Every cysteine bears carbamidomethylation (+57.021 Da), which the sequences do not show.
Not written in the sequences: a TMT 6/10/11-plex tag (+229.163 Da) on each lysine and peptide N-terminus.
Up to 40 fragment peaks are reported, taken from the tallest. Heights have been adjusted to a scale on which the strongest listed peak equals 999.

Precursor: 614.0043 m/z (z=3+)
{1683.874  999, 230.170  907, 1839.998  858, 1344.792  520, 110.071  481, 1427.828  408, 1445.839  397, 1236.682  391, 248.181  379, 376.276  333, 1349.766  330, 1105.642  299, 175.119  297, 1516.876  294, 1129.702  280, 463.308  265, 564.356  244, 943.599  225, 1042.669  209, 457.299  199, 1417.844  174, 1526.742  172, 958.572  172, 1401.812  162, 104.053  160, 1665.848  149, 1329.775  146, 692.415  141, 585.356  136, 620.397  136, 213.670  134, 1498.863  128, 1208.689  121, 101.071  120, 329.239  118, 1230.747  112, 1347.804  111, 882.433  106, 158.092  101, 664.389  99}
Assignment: NQKEFMLMNAR
Est. probability: 99%
Next best: none in contention
Modified residues: only the fixed ones; Error: +0.5 ppm; Share of listed intensity explained: 35%; Bonds covered: 5 of 10; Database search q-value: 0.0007; Organism: Homo sapiens; Residues the ladder does not order: N1-E4, M8-A10
Fragment assignments: 175.12 y(1), 882.43 y(7), 958.57 b(4), 1105.64 b(5), 1236.68 b(6), 1349.77 b(7), 158.09 y(1)-17, 1208.69 a(6), 1840.00 parent, 101.07 immonium Q, 104.05 immonium M, 230.17 whole tag

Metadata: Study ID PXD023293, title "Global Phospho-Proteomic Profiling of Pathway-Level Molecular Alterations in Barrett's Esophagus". Sample: Homo sapiens. Experimental condition: material: esophageal biopsy; multiplexed: Barrett's esophagus, paired adjacent normal and non-Barrett's control biopsies. Digest: trypsin. Measurements were performed with Q Exactive HF-X as the instrument. Fragment m/z values are singly charged equivalents where a charge could be assigned, and as recorded otherwise.